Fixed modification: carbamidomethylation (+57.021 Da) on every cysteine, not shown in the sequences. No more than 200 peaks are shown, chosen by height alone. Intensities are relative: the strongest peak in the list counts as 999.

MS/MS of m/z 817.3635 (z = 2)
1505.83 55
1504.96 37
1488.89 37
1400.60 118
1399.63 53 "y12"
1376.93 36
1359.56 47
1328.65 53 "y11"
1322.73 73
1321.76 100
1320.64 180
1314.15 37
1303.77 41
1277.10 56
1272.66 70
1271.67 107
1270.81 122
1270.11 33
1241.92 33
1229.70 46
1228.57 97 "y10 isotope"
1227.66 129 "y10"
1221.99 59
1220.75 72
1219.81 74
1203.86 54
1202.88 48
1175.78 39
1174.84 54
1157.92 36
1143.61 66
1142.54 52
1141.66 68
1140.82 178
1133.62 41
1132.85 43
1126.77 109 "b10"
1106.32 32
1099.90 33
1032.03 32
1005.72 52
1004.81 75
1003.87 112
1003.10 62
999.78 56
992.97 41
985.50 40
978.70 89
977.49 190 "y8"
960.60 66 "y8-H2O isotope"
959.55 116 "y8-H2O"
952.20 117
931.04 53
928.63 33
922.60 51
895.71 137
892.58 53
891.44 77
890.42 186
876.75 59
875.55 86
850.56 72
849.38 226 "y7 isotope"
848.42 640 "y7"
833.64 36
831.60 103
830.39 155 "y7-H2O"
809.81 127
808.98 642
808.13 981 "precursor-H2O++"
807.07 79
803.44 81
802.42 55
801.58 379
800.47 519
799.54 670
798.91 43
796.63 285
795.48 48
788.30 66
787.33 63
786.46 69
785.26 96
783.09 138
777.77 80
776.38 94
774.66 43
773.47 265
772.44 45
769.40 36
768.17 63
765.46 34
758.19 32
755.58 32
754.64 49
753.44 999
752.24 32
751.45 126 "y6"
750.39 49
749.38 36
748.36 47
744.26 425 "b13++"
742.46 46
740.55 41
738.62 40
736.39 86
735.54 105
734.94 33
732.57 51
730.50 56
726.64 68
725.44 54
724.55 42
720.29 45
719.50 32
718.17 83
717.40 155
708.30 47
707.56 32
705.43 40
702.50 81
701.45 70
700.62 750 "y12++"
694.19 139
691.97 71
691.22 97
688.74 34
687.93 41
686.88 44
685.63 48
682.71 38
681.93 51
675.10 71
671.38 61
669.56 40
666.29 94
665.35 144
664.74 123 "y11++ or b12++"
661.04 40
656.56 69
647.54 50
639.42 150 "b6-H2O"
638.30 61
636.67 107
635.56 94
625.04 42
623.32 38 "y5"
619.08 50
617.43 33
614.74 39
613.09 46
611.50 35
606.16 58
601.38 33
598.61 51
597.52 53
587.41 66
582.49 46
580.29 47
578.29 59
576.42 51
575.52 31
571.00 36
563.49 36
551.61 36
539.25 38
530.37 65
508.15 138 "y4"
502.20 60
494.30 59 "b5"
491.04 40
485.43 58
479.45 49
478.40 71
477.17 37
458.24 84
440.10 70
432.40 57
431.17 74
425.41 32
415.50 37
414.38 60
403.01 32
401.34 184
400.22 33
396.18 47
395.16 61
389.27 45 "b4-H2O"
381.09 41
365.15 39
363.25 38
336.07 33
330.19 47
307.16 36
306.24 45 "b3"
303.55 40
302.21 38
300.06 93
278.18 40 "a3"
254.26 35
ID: SFATSYEPKDNSCK
Confidence in the match: 0.99
Chemical formula: C69H104N18O26S; Precursor error: +2.1 ppm; Matched intensity: 25%; Source protein: Neutral amino acid transporter B(0) (Slc1a5, P51912); Protein positions: 204-217; Neutral mass: 1632.712 Da

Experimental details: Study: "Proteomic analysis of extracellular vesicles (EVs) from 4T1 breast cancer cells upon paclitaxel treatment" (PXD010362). Source species: Mus musculus. Recorded for this sample: strain: 4T1; material: extracellular vesicles; treatment: paclitaxel; time: 72 h; medium: EV-depleted medium with 5% FBS. Instrument: LTQ Orbitrap Elite. MS2 resolution: low (0.5 m/z tolerance).